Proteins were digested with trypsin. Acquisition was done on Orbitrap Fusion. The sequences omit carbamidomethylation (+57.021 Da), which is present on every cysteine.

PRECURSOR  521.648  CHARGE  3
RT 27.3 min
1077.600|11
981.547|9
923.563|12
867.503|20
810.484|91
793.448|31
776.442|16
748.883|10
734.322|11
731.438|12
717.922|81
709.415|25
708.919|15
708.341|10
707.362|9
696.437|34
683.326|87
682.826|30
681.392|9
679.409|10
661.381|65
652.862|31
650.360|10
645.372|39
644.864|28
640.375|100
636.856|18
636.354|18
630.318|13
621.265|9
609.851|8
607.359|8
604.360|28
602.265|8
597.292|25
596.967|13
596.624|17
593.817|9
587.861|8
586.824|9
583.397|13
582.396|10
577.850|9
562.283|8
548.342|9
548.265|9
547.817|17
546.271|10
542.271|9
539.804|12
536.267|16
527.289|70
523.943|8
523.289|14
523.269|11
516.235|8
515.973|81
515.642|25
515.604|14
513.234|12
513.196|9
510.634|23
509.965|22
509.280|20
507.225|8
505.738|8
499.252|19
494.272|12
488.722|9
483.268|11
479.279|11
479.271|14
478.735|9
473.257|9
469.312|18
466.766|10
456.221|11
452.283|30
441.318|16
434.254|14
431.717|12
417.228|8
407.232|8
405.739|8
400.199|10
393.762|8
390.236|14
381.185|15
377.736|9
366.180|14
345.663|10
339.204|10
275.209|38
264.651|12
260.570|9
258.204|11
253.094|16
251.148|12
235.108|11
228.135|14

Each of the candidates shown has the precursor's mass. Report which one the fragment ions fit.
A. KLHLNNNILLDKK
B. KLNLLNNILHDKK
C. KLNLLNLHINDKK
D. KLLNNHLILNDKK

Final answer: B, KLNLLNNILHDKK.

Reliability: 99%
Ion assignments:
- int LN, 228.135
- int LH, 251.148
- int HD, 253.094
- y2+, 275.209
- b3-NH3+, 339.204
- int HDK, 381.185
- y3+, 390.236
- y7++, 434.254
- a4+, 441.318
- b4-NH3+, 452.283
- b4+, 469.312
- int LHDK, 494.272
- y4-H2O+, 509.280
- precursor-H2O+++, 515.642
- precursor-NH3+++, 515.973
- y4+, 527.289
- y9++, 547.817
- b5+, 582.396
- y10++, 604.360
- b11-NH3++, 636.354
- b11-NH3++ M+1, 636.856
- y5+, 640.375
- b11++, 644.864
- b11++ M+1, 645.372
- y11-NH3++, 652.862
- y11++, 661.381
- b6-NH3+, 679.409
- b6+, 696.437
- b12++, 708.919
- y12-NH3++, 709.415
- y12++, 717.922
- b7-NH3+, 793.448
- b7+, 810.484
- y7+, 867.503
- b8+, 923.563
- y8+, 981.547
- y9-NH3+, 1077.600